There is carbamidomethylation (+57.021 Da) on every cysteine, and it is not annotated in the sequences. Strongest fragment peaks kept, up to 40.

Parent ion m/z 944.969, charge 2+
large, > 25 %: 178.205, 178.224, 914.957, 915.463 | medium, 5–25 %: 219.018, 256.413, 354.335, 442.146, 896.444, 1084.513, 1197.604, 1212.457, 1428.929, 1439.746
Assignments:
y7 896.444
y9 +TS 1084.513
y10 +L 1197.604
y11 +K[GG] 1439.746
Proposed peptides:
- FTNSK[GG]LTSLNEEYTK (probable)
Mods: a diglycine remnant of ubiquitin on K5; Chemical formula: C82H129N21O30; Explained intensity: 17%; Neutral mass: 1887.923 Da; Residues whose order the peaks leave open: F1-S4, T7-S8, L9-K15

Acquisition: Sample organism: Homo sapiens. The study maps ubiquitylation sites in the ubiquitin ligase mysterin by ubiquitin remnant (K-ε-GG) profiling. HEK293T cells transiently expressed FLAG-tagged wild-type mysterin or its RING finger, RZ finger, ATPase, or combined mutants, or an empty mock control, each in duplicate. Recorded for this sample: strain: HEK293T; material: cells; genotype: mysterin wild type overexpression; extract: K-ε-GG ubiquitin remnant peptide enrichment. The protease used was trypsin. Instrument: Orbitrap Fusion Lumos (fragmentation by HCD).